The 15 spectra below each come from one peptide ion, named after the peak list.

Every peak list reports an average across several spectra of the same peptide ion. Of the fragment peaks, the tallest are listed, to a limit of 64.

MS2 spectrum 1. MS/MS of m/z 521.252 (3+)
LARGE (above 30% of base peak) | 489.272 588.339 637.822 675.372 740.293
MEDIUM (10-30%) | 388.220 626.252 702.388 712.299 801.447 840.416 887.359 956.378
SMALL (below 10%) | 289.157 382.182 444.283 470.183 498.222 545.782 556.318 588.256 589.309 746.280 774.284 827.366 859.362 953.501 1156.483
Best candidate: DIHMENFSVTVGGR (confidence 0.99)
Intensity explained: 66%
Peaks accounted for: y3 (289.16) | y5 (489.27) | y6 (588.34) | y7 (675.37) | b5 (626.25) | b6 (740.29) | b7 (887.36) | b8-18 (956.38) | b10-18 (1156.48) | a6 (712.30) | a7 (859.36) | int(IHM) (382.18)

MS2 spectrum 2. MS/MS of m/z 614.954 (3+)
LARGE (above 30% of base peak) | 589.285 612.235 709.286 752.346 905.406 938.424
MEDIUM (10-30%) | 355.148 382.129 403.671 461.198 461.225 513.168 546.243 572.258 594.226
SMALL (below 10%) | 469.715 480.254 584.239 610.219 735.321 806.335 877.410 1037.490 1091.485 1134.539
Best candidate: DEHMVPPVWYQAENK (confidence 0.99)
Intensity explained: 99%
Peaks accounted for: y4 (461.23) | y5 (589.29) | y6 (752.35) | y7 (938.42) | y7(2+) (469.72) | y8 (1037.49) | y9 (1134.54) | b3 (382.13) | b4 (513.17) | b5 (612.24) | b6 (709.29) | b6(2+) (355.15) | b7 (806.34) | b7(2+) (403.67) | b8 (905.41) | b9 (1091.49) | b9(2+) (546.24) | y5-17 (572.26) | y6-17 (735.32) | y7-17(2+) (461.20) | b5-18 (594.23) | a5 (584.24) | a8 (877.41) | int(PPVW) (480.25)

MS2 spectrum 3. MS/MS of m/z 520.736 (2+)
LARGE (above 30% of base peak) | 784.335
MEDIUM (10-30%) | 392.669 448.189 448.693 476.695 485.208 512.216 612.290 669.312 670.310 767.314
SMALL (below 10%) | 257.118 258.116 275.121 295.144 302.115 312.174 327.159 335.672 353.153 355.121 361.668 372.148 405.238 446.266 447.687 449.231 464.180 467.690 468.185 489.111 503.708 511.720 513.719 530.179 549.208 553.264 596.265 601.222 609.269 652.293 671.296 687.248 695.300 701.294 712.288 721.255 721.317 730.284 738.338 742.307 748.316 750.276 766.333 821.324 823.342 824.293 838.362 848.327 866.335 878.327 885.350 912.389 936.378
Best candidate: AGQN[+0.9840]GYHHR (confidence 0.99)
Intensity explained: 63%
Peaks accounted for: y2 (312.17) | y3 (449.23) | y4 (612.29) | y5 (669.31) | y6 (784.34) | y6(2+) (392.67) | y7 (912.39) | y8(2+) (485.21) | b3 (257.12) | b4 (372.15) | b8 (866.34) | y2-17 (295.14) | y5-17 (652.29) | y6-17 (767.31) | y7-17(2+) (448.19) | y8-17(2+) (476.70) | b4-17 (355.12) | b8-18 (848.33) | p-18(2+) (511.72) | p-17(2+) (512.22) | int(HH) (275.12) | y7-17(2+) 13C (448.69)

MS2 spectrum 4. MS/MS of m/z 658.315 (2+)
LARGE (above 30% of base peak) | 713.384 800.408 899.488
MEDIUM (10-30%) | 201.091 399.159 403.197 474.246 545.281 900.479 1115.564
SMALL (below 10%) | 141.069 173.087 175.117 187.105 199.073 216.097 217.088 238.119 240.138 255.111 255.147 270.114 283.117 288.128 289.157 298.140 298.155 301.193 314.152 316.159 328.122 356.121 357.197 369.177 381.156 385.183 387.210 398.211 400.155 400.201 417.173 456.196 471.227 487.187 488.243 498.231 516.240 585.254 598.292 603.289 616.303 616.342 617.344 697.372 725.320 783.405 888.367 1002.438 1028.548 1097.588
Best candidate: AESEVSPAAAGGGGR (confidence 0.99)
Intensity explained: 87%
Peaks accounted for: y1 (175.12) | y3 (289.16) | y5 (403.20) | y6 (474.25) | y7 (545.28) | y8 (616.30) | y9 (713.38) | y9(2+) (357.20) | y10 (800.41) | y11 (899.49) | y12 (1028.55) | y13 (1115.56) | b2 (201.09) | b3 (288.13) | b4 (417.17) | b5 (516.24) | b6 (603.29) | y10-17 (783.41) | y13-18 (1097.59) | b3-18 (270.11) | b4-18 (399.16) | b5-18 (498.23) | b6-18 (585.25) | a2 (173.09) | a5 (488.24) | int(ES-18) (199.07) | int(ES) (217.09) | int(PAA) (240.14) | int(SEV-18) (298.14) | int(SEV) (316.16) | b4-18 13C (400.16) | y11 13C (900.48)

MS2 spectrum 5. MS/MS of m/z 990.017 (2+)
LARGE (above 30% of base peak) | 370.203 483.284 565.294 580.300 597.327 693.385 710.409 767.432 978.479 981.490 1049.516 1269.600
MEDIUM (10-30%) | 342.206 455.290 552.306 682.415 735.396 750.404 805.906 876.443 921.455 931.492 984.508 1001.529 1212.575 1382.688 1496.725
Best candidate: AGVAALNLGYAGGEAVSTMVK (confidence 0.99)
Intensity explained: 94%
Peaks accounted for: y5 (565.29) | y7 (735.40) | y9 (921.46) | y10 (978.48) | y11 (1049.52) | y12 (1212.58) | y13 (1269.60) | y14 (1382.69) | y15 (1496.73) | y18(2+) (876.44) | b5 (370.20) | b6 (483.28) | b7 (597.33) | b8 (710.41) | b9 (767.43) | b11 (1001.53) | b7-17 (580.30) | b8-17 (693.39) | b9-17 (750.40) | b11-17 (984.51) | a5 (342.21) | a6 (455.29) | a8 (682.42) | p-17(2+) (981.49)

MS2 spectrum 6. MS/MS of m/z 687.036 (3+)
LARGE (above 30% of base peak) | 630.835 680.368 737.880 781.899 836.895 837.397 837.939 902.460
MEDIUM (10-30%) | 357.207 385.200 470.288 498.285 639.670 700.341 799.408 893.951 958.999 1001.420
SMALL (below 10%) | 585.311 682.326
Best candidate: AALELSDVPTLAPSHRPER (confidence 0.90)
Intensity explained: 71%
Peaks accounted for: y11(2+) (630.84) | y12(2+) (680.37) | y13(2+) (737.88) | y15(2+) (837.94) | y16(2+) (902.46) | y17(2+) (959.00) | y17(3+) (639.67) | b4 (385.20) | b5 (498.29) | b6 (585.31) | b7 (700.34) | b8 (799.41) | y16-17(2+) (893.95) | b7-18 (682.33) | a4 (357.21) | a5 (470.29)

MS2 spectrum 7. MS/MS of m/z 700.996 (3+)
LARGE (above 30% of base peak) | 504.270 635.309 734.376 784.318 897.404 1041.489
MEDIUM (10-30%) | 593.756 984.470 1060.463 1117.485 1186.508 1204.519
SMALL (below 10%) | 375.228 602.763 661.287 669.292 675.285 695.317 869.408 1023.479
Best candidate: AIEHSMDLYGSYVMESLR (confidence 0.99)
Intensity explained: 98%
Peaks accounted for: y3 (375.23) | y4 (504.27) | y5 (635.31) | y6 (734.38) | y8 (984.47) | y9 (1041.49) | b6 (669.29) | b7 (784.32) | b8 (897.40) | b9 (1060.46) | b10 (1117.49) | b11 (1204.52) | b11(2+) (602.76) | y9-18 (1023.48) | b11-18 (1186.51) | b11-18(2+) (593.76) | b12-18(2+) (675.29) | a8 (869.41) | p-17(3+) (695.32)

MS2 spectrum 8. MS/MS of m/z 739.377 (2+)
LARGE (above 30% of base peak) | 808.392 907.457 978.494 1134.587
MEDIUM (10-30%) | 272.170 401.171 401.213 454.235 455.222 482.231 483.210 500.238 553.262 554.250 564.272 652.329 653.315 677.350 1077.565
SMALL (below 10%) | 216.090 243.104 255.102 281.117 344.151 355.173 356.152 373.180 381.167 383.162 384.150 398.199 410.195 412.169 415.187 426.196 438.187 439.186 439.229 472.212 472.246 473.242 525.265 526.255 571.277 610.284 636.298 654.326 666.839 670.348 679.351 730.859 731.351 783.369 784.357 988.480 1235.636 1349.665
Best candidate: AGNTGVAVMLYEPR (confidence 0.99)
Intensity explained: 81%
Peaks accounted for: y2 (272.17) | y3 (401.21) | y4 (564.27) | y5 (677.35) | y6 (808.39) | y7 (907.46) | y7(2+) (454.24) | y8 (978.49) | y10 (1134.59) | y11 (1235.64) | y12 (1349.67) | b3 (243.10) | b4 (344.15) | b5 (401.17) | b6 (500.24) | b7 (571.28) | b8 (670.35) | y12-17(2+) (666.84) | b5-18 (383.16) | b5-17 (384.15) | b6-18 (482.23) | b6-17 (483.21) | b7-18 (553.26) | b7-17 (554.25) | b8-18 (652.33) | b8-17 (653.32) | b9-18 (783.37) | b9-17 (784.36) | a5 (373.18) | a6 (472.25) | p-17(2+) (730.86) | a6 13C (473.24) | b8-17 13C (654.33) | p-17(2+) 13C (731.35)

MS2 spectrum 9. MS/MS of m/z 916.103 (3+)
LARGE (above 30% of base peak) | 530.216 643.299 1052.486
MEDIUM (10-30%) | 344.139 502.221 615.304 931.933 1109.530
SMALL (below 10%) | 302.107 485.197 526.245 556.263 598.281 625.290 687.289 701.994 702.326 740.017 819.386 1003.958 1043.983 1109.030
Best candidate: DIDWLPGSPEPISGSYVFVC[+57.0215]SHQR (confidence 0.90)
Intensity explained: 88%
Peaks accounted for: y5 (687.29) | y9(2+) (598.28) | y16(2+) (931.93) | y18(2+) (1003.96) | y19(2+) (1052.49) | y20(2+) (1109.03) | b3 (344.14) | b4 (530.22) | b5 (643.30) | b5-18 (625.29) | a4 (502.22) | a5 (615.30) | int(DW) (302.11) | y20(2+) 13C (1109.53)

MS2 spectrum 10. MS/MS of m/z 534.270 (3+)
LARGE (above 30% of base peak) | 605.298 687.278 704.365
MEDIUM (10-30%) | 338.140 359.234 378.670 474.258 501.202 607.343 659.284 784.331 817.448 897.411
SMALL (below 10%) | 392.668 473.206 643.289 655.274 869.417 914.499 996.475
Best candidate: AHEYWPIVMDIAR (confidence 0.99)
Intensity explained: 90%
Peaks accounted for: y3 (359.23) | y4 (474.26) | y5 (605.30) | y6 (704.37) | y7 (817.45) | y8 (914.50) | b3 (338.14) | b4 (501.20) | b5 (687.28) | b6 (784.33) | b6(2+) (392.67) | b7 (897.41) | b8 (996.48) | a4 (473.21) | a5 (659.28) | a7 (869.42)

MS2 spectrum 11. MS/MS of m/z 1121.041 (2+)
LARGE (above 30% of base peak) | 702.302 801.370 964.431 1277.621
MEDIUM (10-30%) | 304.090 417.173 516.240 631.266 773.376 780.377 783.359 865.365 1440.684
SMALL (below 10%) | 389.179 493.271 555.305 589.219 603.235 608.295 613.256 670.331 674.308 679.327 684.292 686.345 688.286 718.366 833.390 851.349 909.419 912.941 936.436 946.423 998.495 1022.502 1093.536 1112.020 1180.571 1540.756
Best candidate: DMGIVDAVYPSALETADQAFK (confidence 0.99)
Intensity explained: 88%
Peaks accounted for: y4 (493.27) | y5 (608.30) | y6 (679.33) | y7 (780.38) | y8 (909.42) | y9 (1022.50) | y10 (1093.54) | y11 (1180.57) | y12 (1277.62) | y13 (1440.68) | y17(2+) (912.94) | b3 (304.09) | b4 (417.17) | b5 (516.24) | b6 (631.27) | b7 (702.30) | b8 (801.37) | b9 (964.43) | b6-18 (613.26) | b7-18 (684.29) | b8-18 (783.36) | b9-18 (946.42) | a4 (389.18) | a7 (674.31) | a8 (773.38) | a9 (936.44) | p-18(2+) (1112.02)

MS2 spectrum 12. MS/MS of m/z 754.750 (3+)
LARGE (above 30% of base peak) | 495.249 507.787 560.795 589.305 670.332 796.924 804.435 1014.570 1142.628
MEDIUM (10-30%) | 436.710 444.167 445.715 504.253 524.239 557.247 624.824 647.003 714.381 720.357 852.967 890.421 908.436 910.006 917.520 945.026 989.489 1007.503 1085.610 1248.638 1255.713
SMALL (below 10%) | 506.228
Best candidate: DHVTAPVSTVLGAPLGSVAETIK (confidence 0.90)
Intensity explained: 71%
Peaks accounted for: y8 (804.44) | y9 (917.52) | y10 (1014.57) | y10(2+) (507.79) | y11 (1085.61) | y12 (1142.63) | y13 (1255.71) | b5 (524.24) | b7 (720.36) | b9 (908.44) | b10 (1007.50) | b10(2+) (504.25) | b11(2+) (560.80) | b12(2+) (589.31) | b13 (1248.64) | b13(2+) (624.82) | b5-18 (506.23) | b9-18 (890.42) | b9-18(2+) (445.72) | b10-18 (989.49) | b10-18(2+) (495.25)

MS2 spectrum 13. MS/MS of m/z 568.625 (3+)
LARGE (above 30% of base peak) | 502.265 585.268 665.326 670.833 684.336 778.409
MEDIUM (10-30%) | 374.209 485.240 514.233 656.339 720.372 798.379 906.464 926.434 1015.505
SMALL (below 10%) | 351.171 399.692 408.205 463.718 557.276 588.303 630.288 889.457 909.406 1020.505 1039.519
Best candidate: AHAAYAVNQLYQAAGR (confidence 0.99)
Intensity explained: 84%
Peaks accounted for: y4 (374.21) | y5 (502.27) | y6 (665.33) | y7 (778.41) | y8 (906.46) | y9 (1020.51) | b4 (351.17) | b5 (514.23) | b6 (585.27) | b7 (684.34) | b8 (798.38) | b8(2+) (399.69) | b9 (926.43) | b9(2+) (463.72) | b10 (1039.52) | y5-17 (485.24) | b9-17 (909.41) | a6 (557.28) | a7 (656.34)

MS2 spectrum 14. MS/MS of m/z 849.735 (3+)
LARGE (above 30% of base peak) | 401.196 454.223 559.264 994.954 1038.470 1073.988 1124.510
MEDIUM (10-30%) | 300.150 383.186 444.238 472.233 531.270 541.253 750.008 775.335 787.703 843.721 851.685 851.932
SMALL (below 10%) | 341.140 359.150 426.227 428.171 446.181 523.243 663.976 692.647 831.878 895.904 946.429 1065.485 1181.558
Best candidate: ADITASPTQLN[+0.9840]GTHMDFDELEIK (confidence 0.90)
Intensity explained: 85%
Peaks accounted for: y13(2+) (775.34) | y14(2+) (831.88) | y15(2+) (895.90) | y16(2+) (946.43) | y17(2+) (994.95) | y18(2+) (1038.47) | y19(2+) (1073.99) | y20(2+) (1124.51) | y20(3+) (750.01) | y21(3+) (787.70) | b3 (300.15) | b4 (401.20) | b5 (472.23) | b6 (559.26) | b4-18 (383.19) | b5-18 (454.22) | b6-18 (541.25) | a5 (444.24) | a6 (531.27) | p-18(3+) (843.72)

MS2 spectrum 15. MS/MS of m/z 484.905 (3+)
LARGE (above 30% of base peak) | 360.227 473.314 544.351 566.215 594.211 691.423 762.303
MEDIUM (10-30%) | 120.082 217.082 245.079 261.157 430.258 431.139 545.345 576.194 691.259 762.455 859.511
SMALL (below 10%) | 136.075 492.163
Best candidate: DEEGYPAFALVNK (confidence 0.99)
Intensity explained: 99%
Peaks accounted for: y2 (261.16) | y3 (360.23) | y4 (473.31) | y5 (544.35) | y6 (691.42) | y7 (762.46) | y8 (859.51) | y8(2+) (430.26) | b2 (245.08) | b4 (431.14) | b5 (594.21) | b6 (691.26) | b7 (762.30) | b5-18 (576.19) | a2 (217.08) | a5 (566.22) | imm(F) (120.08) | imm(Y) (136.08) | y5 13C (545.35)

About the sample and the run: The biological source of the sample is Zea mays. MS/MS fragmentation: CID.